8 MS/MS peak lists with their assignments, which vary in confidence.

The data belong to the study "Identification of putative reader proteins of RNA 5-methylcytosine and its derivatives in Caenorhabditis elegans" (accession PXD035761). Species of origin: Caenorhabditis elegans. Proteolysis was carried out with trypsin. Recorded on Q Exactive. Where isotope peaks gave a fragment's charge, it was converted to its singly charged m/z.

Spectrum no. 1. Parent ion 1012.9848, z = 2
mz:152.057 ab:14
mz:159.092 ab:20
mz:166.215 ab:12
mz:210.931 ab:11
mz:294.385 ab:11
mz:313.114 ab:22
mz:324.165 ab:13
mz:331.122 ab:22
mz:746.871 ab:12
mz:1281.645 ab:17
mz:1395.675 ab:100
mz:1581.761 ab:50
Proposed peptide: GGESIWGGPFEDEFVSALK
Assignment confidence: 0.60
Also possible: something else (confidence 0.40)
Precursor neutral mass: 2023.955 Da
Marked peaks:
mz:152.057 ab:14 [unknown]
mz:159.092 ab:20 [immonium W]
mz:166.215 ab:12 [unknown]
mz:210.931 ab:11 [unknown]
mz:294.385 ab:11 [unknown]
mz:313.114 ab:22 [b4-18]
mz:324.165 ab:13 [unknown]
mz:331.122 ab:22 [b4]
mz:746.871 ab:12 [unknown]
mz:1281.645 ab:17 [y11]
mz:1395.675 ab:100 [y13]
mz:1581.761 ab:50 [y14]

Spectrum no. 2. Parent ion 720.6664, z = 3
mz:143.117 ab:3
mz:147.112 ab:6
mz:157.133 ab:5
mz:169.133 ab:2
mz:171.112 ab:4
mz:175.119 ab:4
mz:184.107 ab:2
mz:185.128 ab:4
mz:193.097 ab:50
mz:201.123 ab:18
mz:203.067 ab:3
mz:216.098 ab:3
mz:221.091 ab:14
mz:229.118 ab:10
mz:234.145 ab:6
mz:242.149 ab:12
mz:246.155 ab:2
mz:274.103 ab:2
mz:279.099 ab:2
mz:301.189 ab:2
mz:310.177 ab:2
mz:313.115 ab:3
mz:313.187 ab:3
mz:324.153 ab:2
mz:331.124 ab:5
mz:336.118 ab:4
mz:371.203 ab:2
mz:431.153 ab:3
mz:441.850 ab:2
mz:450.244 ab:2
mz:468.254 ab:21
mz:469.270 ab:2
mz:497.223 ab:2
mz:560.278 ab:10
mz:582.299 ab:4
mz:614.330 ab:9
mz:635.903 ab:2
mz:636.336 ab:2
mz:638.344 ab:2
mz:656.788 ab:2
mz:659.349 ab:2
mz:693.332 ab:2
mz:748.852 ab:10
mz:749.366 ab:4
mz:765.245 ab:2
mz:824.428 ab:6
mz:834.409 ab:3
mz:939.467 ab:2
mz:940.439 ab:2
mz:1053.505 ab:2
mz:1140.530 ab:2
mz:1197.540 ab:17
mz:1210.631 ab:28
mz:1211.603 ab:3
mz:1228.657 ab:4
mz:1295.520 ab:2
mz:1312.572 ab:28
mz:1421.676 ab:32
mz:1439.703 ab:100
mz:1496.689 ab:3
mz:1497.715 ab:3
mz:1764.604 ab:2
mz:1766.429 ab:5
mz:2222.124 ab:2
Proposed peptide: GYDSAGIAIDGSNDIENPHSK
Assignment confidence: 0.99
Monoisotopic mass: 2158.9767 Da; Precursor neutral mass: 2158.977 Da
Marked peaks:
mz:143.117 ab:3 [unknown]
mz:147.112 ab:6 [y1]
mz:157.133 ab:5 [unknown]
mz:169.133 ab:2 [unknown]
mz:171.112 ab:4 [unknown]
mz:175.119 ab:4 [unknown]
mz:184.107 ab:2 [unknown]
mz:185.128 ab:4 [unknown]
mz:193.097 ab:50 [a2]
mz:201.123 ab:18 [unknown]
mz:203.067 ab:3 [unknown]
mz:216.098 ab:3 [internal SAG]
mz:221.091 ab:14 [b2]
mz:229.118 ab:10 [unknown]
mz:234.145 ab:6 [y2]
mz:242.149 ab:12 [internal AGI]
mz:246.155 ab:2 [unknown]
mz:274.103 ab:2 [internal DSA]
mz:279.099 ab:2 [unknown]
mz:301.189 ab:2 [unknown]
mz:310.177 ab:2 [unknown]
mz:313.115 ab:3 [unknown]
mz:313.187 ab:3 [internal AGIA]
mz:324.153 ab:2 [unknown]
mz:331.124 ab:5 [internal DSAG]
mz:336.118 ab:4 [b3]
mz:371.203 ab:2 [y3]
mz:431.153 ab:3 [unknown]
mz:441.850 ab:2 [unknown]
mz:450.244 ab:2 [y4-18]
mz:468.254 ab:21 [y4]
mz:469.270 ab:2 [unknown]
mz:497.223 ab:2 [unknown]
mz:560.278 ab:10 [unknown]
mz:582.299 ab:4 [y5]
mz:614.330 ab:9 [unknown]
mz:635.903 ab:2 [unknown]
mz:636.336 ab:2 [unknown]
mz:638.344 ab:2 [unknown]
mz:656.788 ab:2 [y12(2+)]
mz:659.349 ab:2 [unknown]
mz:693.332 ab:2 [y6-18]
mz:748.852 ab:10 [y14(2+)]
mz:749.366 ab:4 [unknown]
mz:765.245 ab:2 [unknown]
mz:824.428 ab:6 [y7]
mz:834.409 ab:3 [unknown]
mz:939.467 ab:2 [y8]
mz:940.439 ab:2 [unknown]
mz:1053.505 ab:2 [y9]
mz:1140.530 ab:2 [y10]
mz:1197.540 ab:17 [y11]
mz:1210.631 ab:28 [unknown]
mz:1211.603 ab:3 [unknown]
mz:1228.657 ab:4 [unknown]
mz:1295.520 ab:2 [unknown]
mz:1312.572 ab:28 [y12]
mz:1421.676 ab:32 [unknown]
mz:1439.703 ab:100 [unknown]
mz:1496.689 ab:3 [y14]
mz:1497.715 ab:3 [unknown]
mz:1764.604 ab:2 [unknown]
mz:1766.429 ab:5 [unknown]
mz:2222.124 ab:2 [unknown]

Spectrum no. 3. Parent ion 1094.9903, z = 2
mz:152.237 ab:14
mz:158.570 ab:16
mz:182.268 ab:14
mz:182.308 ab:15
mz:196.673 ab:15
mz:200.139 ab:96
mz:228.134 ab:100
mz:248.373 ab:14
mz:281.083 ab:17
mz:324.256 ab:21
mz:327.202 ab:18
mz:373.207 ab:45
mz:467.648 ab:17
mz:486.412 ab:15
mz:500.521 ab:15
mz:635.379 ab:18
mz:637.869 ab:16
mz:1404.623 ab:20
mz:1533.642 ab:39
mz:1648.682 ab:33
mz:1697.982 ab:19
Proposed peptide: NIVDVDEGGNSESELEEPEK
Assignment confidence: 0.90
Monoisotopic mass: 2187.9655 Da; Precursor neutral mass: 2187.966 Da
Marked peaks:
mz:152.237 ab:14 [unknown]
mz:158.570 ab:16 [unknown]
mz:182.268 ab:14 [unknown]
mz:182.308 ab:15 [unknown]
mz:196.673 ab:15 [unknown]
mz:200.139 ab:96 [a2]
mz:228.134 ab:100 [b2]
mz:248.373 ab:14 [unknown]
mz:281.083 ab:17 [unknown]
mz:324.256 ab:21 [unknown]
mz:327.202 ab:18 [b3]
mz:373.207 ab:45 [y3]
mz:467.648 ab:17 [unknown]
mz:486.412 ab:15 [unknown]
mz:500.521 ab:15 [unknown]
mz:635.379 ab:18 [unknown]
mz:637.869 ab:16 [unknown]
mz:1404.623 ab:20 [y13]
mz:1533.642 ab:39 [y14]
mz:1648.682 ab:33 [y15]
mz:1697.982 ab:19 [unknown]

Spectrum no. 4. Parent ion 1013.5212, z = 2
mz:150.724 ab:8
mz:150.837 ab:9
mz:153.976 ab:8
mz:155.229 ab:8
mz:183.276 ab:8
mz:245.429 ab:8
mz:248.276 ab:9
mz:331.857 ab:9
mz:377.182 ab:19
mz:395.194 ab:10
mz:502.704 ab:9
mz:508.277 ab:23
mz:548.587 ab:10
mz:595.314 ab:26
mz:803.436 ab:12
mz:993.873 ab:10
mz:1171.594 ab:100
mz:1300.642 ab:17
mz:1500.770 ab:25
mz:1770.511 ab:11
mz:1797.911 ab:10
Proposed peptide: [Gln->pyro-Glu]-QITSISIEPGVDIEVTRAD
Assignment confidence: 0.60
Also possible: something else (confidence 0.40)
Precursor neutral mass: 2025.028 Da
Marked peaks:
mz:150.724 ab:8 [unknown]
mz:150.837 ab:9 [unknown]
mz:153.976 ab:8 [unknown]
mz:155.229 ab:8 [unknown]
mz:183.276 ab:8 [unknown]
mz:245.429 ab:8 [unknown]
mz:248.276 ab:9 [unknown]
mz:331.857 ab:9 [unknown]
mz:377.182 ab:19 [unknown]
mz:395.194 ab:10 [b4-18]
mz:502.704 ab:9 [unknown]
mz:508.277 ab:23 [b5-18]
mz:548.587 ab:10 [unknown]
mz:595.314 ab:26 [b6-18]
mz:803.436 ab:12 [y7]
mz:993.873 ab:10 [unknown]
mz:1171.594 ab:100 [y11]
mz:1300.642 ab:17 [y12]
mz:1500.770 ab:25 [y14]
mz:1770.511 ab:11 [unknown]
mz:1797.911 ab:10 [unknown]

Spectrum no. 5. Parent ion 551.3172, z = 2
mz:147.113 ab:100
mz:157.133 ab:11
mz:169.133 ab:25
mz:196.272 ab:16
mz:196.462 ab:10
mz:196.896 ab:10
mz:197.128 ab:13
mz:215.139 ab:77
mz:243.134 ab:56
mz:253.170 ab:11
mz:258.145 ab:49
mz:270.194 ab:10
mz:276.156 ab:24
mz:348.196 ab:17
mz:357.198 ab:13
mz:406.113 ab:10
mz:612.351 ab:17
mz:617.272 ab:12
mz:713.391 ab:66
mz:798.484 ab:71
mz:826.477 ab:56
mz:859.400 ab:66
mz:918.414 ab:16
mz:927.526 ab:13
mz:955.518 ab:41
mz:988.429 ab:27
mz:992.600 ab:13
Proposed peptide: LRDNITIEK
Assignment confidence: 0.98
Monoisotopic mass: 1100.6190 Da; Precursor neutral mass: 1100.620 Da
Marked peaks:
mz:147.113 ab:100 [y1]
mz:157.133 ab:11 [unknown]
mz:169.133 ab:25 [unknown]
mz:196.272 ab:16 [unknown]
mz:196.462 ab:10 [unknown]
mz:196.896 ab:10 [unknown]
mz:197.128 ab:13 [internal IT-18]
mz:215.139 ab:77 [internal IT]
mz:243.134 ab:56 [internal IE]
mz:253.170 ab:11 [b2-17]
mz:258.145 ab:49 [y2-18]
mz:270.194 ab:10 [b2]
mz:276.156 ab:24 [y2]
mz:348.196 ab:17 [b6-18(2+)]
mz:357.198 ab:13 [b6(2+)]
mz:406.113 ab:10 [unknown]
mz:612.351 ab:17 [b5]
mz:617.272 ab:12 [unknown]
mz:713.391 ab:66 [b6]
mz:798.484 ab:71 [a7]
mz:826.477 ab:56 [b7]
mz:859.400 ab:66 [unknown]
mz:918.414 ab:16 [unknown]
mz:927.526 ab:13 [a8]
mz:955.518 ab:41 [b8]
mz:988.429 ab:27 [unknown]
mz:992.600 ab:13 [unknown]

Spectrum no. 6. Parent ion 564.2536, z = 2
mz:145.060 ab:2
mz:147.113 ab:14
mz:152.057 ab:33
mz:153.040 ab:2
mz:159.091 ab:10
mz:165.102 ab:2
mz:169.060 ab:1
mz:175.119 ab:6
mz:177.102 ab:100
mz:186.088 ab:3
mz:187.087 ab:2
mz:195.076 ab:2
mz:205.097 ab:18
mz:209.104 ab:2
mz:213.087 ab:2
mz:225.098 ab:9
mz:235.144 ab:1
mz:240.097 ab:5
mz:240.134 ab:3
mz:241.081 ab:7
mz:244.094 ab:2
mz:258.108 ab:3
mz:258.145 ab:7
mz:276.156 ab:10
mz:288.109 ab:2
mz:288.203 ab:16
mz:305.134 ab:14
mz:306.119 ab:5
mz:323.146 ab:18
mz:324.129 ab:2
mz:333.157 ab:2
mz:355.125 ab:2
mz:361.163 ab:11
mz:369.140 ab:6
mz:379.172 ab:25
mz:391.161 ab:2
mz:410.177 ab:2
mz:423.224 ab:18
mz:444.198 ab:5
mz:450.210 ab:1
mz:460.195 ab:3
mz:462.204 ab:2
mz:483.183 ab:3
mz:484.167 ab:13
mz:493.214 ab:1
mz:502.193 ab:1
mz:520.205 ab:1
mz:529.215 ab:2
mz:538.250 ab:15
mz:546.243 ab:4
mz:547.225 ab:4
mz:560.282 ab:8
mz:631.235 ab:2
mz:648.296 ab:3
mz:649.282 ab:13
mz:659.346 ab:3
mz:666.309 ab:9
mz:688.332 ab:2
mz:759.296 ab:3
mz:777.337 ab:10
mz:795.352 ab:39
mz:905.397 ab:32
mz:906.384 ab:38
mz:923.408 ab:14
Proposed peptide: GFQEQDFEK
Assignment confidence: 0.99
Monoisotopic mass: 1126.4931 Da; Precursor neutral mass: 1126.493 Da
Marked peaks:
mz:145.060 ab:2 [unknown]
mz:147.113 ab:14 [y1]
mz:152.057 ab:33 [unknown]
mz:153.040 ab:2 [unknown]
mz:159.091 ab:10 [unknown]
mz:165.102 ab:2 [unknown]
mz:169.060 ab:1 [unknown]
mz:175.119 ab:6 [unknown]
mz:177.102 ab:100 [a2]
mz:186.088 ab:3 [unknown]
mz:187.087 ab:2 [b2-18]
mz:195.076 ab:2 [unknown]
mz:205.097 ab:18 [b2]
mz:209.104 ab:2 [unknown]
mz:213.087 ab:2 [unknown]
mz:225.098 ab:9 [unknown]
mz:235.144 ab:1 [unknown]
mz:240.097 ab:5 [internal QE-18]
mz:240.134 ab:3 [unknown]
mz:241.081 ab:7 [unknown]
mz:244.094 ab:2 [internal QD]
mz:258.108 ab:3 [internal QE]
mz:258.145 ab:7 [y2-18]
mz:276.156 ab:10 [y2]
mz:288.109 ab:2 [unknown]
mz:288.203 ab:16 [unknown]
mz:305.134 ab:14 [unknown]
mz:306.119 ab:5 [unknown]
mz:323.146 ab:18 [unknown]
mz:324.129 ab:2 [unknown]
mz:333.157 ab:2 [b3]
mz:355.125 ab:2 [unknown]
mz:361.163 ab:11 [unknown]
mz:369.140 ab:6 [unknown]
mz:379.172 ab:25 [unknown]
mz:391.161 ab:2 [internal QDF]
mz:410.177 ab:2 [unknown]
mz:423.224 ab:18 [y3]
mz:444.198 ab:5 [unknown]
mz:450.210 ab:1 [unknown]
mz:460.195 ab:3 [unknown]
mz:462.204 ab:2 [unknown]
mz:483.183 ab:3 [unknown]
mz:484.167 ab:13 [unknown]
mz:493.214 ab:1 [unknown]
mz:502.193 ab:1 [unknown]
mz:520.205 ab:1 [internal EQDF]
mz:529.215 ab:2 [unknown]
mz:538.250 ab:15 [y4]
mz:546.243 ab:4 [unknown]
mz:547.225 ab:4 [unknown]
mz:560.282 ab:8 [unknown]
mz:631.235 ab:2 [unknown]
mz:648.296 ab:3 [y5-18]
mz:649.282 ab:13 [y5-17]
mz:659.346 ab:3 [unknown]
mz:666.309 ab:9 [y5]
mz:688.332 ab:2 [unknown]
mz:759.296 ab:3 [unknown]
mz:777.337 ab:10 [y6-18]
mz:795.352 ab:39 [y6]
mz:905.397 ab:32 [y7-18]
mz:906.384 ab:38 [y7-17]
mz:923.408 ab:14 [y7]

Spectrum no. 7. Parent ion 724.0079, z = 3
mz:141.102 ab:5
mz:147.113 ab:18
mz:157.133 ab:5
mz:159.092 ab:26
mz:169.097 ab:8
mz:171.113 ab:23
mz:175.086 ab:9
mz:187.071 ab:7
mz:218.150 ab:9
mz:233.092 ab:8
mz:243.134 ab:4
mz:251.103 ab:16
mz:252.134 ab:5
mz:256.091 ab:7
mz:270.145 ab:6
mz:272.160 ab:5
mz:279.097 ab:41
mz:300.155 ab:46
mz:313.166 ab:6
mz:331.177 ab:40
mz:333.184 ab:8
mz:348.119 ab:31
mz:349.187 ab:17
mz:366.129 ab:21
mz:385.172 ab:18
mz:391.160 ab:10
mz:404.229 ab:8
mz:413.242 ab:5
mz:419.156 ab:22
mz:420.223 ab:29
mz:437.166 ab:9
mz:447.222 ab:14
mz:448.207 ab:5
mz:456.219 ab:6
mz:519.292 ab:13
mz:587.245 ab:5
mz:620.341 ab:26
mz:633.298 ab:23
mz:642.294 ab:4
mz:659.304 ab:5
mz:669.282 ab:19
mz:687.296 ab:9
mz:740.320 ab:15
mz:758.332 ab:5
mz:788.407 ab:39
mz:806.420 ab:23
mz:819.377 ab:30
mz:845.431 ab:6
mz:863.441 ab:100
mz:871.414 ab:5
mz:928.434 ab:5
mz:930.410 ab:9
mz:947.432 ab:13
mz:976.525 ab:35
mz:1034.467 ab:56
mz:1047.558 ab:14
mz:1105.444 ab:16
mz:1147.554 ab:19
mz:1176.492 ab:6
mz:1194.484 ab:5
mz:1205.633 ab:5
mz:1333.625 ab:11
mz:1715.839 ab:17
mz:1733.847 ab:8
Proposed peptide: [Gln->pyro-Glu]-QHHGIVHALC[Carbamidomethyl]SADPSGGTQSK
Assignment confidence: 0.90
Monoisotopic mass: 2169.0021 Da; Precursor neutral mass: 2169.002 Da
Marked peaks:
mz:141.102 ab:5 [unknown]
mz:147.113 ab:18 [y1]
mz:157.133 ab:5 [unknown]
mz:159.092 ab:26 [unknown]
mz:169.097 ab:8 [unknown]
mz:171.113 ab:23 [unknown]
mz:175.086 ab:9 [unknown]
mz:187.071 ab:7 [unknown]
mz:218.150 ab:9 [unknown]
mz:233.092 ab:8 [unknown]
mz:243.134 ab:4 [unknown]
mz:251.103 ab:16 [unknown]
mz:252.134 ab:5 [unknown]
mz:256.091 ab:7 [unknown]
mz:270.145 ab:6 [unknown]
mz:272.160 ab:5 [unknown]
mz:279.097 ab:41 [unknown]
mz:300.155 ab:46 [unknown]
mz:313.166 ab:6 [unknown]
mz:331.177 ab:40 [unknown]
mz:333.184 ab:8 [unknown]
mz:348.119 ab:31 [unknown]
mz:349.187 ab:17 [unknown]
mz:366.129 ab:21 [unknown]
mz:385.172 ab:18 [unknown]
mz:391.160 ab:10 [unknown]
mz:404.229 ab:8 [unknown]
mz:413.242 ab:5 [unknown]
mz:419.156 ab:22 [unknown]
mz:420.223 ab:29 [unknown]
mz:437.166 ab:9 [unknown]
mz:447.222 ab:14 [unknown]
mz:448.207 ab:5 [unknown]
mz:456.219 ab:6 [unknown]
mz:519.292 ab:13 [unknown]
mz:587.245 ab:5 [unknown]
mz:620.341 ab:26 [unknown]
mz:633.298 ab:23 [unknown]
mz:642.294 ab:4 [unknown]
mz:659.304 ab:5 [unknown]
mz:669.282 ab:19 [unknown]
mz:687.296 ab:9 [unknown]
mz:740.320 ab:15 [unknown]
mz:758.332 ab:5 [y15(2+)]
mz:788.407 ab:39 [unknown]
mz:806.420 ab:23 [unknown]
mz:819.377 ab:30 [unknown]
mz:845.431 ab:6 [b8-18]
mz:863.441 ab:100 [b8]
mz:871.414 ab:5 [unknown]
mz:928.434 ab:5 [unknown]
mz:930.410 ab:9 [y10-17]
mz:947.432 ab:13 [y10]
mz:976.525 ab:35 [b9]
mz:1034.467 ab:56 [y11]
mz:1047.558 ab:14 [unknown]
mz:1105.444 ab:16 [unknown]
mz:1147.554 ab:19 [unknown]
mz:1176.492 ab:6 [y12-18]
mz:1194.484 ab:5 [y12]
mz:1205.633 ab:5 [unknown]
mz:1333.625 ab:11 [unknown]
mz:1715.839 ab:17 [unknown]
mz:1733.847 ab:8 [unknown]

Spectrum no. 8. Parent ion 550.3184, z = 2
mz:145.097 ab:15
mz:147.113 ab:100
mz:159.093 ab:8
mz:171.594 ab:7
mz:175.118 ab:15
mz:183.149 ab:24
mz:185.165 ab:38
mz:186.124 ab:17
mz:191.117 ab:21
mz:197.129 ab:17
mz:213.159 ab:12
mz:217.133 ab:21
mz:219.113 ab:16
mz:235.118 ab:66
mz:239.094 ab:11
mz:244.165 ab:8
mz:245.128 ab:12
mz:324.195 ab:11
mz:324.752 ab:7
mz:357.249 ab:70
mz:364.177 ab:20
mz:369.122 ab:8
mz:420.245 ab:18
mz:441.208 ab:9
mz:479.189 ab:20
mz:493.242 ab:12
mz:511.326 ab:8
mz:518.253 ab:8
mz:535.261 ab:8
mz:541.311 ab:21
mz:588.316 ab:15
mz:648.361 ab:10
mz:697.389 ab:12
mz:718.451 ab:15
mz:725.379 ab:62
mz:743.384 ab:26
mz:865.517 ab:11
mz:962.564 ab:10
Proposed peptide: HPFFTIPIK
Assignment confidence: 0.99
Monoisotopic mass: 1098.6226 Da; Precursor neutral mass: 1098.622 Da
Marked peaks:
mz:145.097 ab:15 [unknown]
mz:147.113 ab:100 [y1]
mz:159.093 ab:8 [unknown]
mz:171.594 ab:7 [unknown]
mz:175.118 ab:15 [unknown]
mz:183.149 ab:24 [unknown]
mz:185.165 ab:38 [unknown]
mz:186.124 ab:17 [unknown]
mz:191.117 ab:21 [unknown]
mz:197.129 ab:17 [unknown]
mz:213.159 ab:12 [unknown]
mz:217.133 ab:21 [internal PF-28]
mz:219.113 ab:16 [unknown]
mz:235.118 ab:66 [b2]
mz:239.094 ab:11 [unknown]
mz:244.165 ab:8 [unknown]
mz:245.128 ab:12 [internal PF]
mz:324.195 ab:11 [unknown]
mz:324.752 ab:7 [unknown]
mz:357.249 ab:70 [y3]
mz:364.177 ab:20 [b3-18]
mz:369.122 ab:8 [unknown]
mz:420.245 ab:18 [unknown]
mz:441.208 ab:9 [unknown]
mz:479.189 ab:20 [unknown]
mz:493.242 ab:12 [internal PFFT]
mz:511.326 ab:8 [unknown]
mz:518.253 ab:8 [unknown]
mz:535.261 ab:8 [unknown]
mz:541.311 ab:21 [parent-18(2+)]
mz:588.316 ab:15 [unknown]
mz:648.361 ab:10 [unknown]
mz:697.389 ab:12 [unknown]
mz:718.451 ab:15 [y6]
mz:725.379 ab:62 [b6-18]
mz:743.384 ab:26 [b6]
mz:865.517 ab:11 [y7]
mz:962.564 ab:10 [y8]